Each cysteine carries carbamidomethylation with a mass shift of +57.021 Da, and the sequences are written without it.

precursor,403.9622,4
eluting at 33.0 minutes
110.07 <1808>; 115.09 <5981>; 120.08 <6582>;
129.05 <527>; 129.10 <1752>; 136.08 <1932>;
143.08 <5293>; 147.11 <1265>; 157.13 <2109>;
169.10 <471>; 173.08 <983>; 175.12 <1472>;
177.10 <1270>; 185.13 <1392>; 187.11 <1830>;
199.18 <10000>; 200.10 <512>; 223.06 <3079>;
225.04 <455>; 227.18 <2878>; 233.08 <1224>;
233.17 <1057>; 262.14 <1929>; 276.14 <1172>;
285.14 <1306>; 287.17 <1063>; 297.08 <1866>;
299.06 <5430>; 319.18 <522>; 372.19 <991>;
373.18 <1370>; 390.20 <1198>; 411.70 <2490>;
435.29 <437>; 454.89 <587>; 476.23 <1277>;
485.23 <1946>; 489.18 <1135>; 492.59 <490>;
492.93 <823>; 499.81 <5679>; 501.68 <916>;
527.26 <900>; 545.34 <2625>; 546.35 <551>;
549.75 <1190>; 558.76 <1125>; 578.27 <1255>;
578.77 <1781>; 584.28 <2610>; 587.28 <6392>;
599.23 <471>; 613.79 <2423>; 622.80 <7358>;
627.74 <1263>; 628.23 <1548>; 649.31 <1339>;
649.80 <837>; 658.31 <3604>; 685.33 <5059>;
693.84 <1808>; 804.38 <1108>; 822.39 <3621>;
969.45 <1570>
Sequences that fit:
- LLAAAGFFHTGHQDK - 99%
Mass error: +2.4 ppm; Explained intensity: 70%; Protein: Baculoviral IAP repeat-containing protein 7 (BIRC7, Q96CA5); Residues: 107-121; Measured neutral mass: 1611.820 Da; Residues the ladder does not order: none
Matched peaks:
- Imm-H, 110.07
- int(AA-CO), 115.09
- Imm-F, 120.08
- y1-H2O, 129.10
- int(AA), 143.08
- y1, 147.11
- int(LA-CO), 157.13
- int(LA), 185.13
- a2, 199.18
- int(AAG), 200.10
- b2, 227.18
- y2, 262.14
- int(AGF), 276.14
- int(FH), 285.14
- y3-H2O, 372.19
- y3-NH3, 373.18
- y3, 390.20
- y7^2, 411.70
- y8-H2O^2, 476.23
- y8^2, 485.23
- y4, 527.26
- y9^2, 558.76
- y10-H2O^2, 578.27
- y10-NH3^2, 578.77
- y5, 584.28
- y10^2, 587.28
- y11-H2O^2, 613.79
- y11^2, 622.80
- y12-H2O^2, 649.31
- y12-NH3^2, 649.80
- y12^2, 658.31
- y6, 685.33
- y13^2, 693.84
- y7-H2O, 804.38
- y7, 822.39
- y8, 969.45

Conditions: Species sampled: Homo sapiens. MS/MS fragmentation: HCD.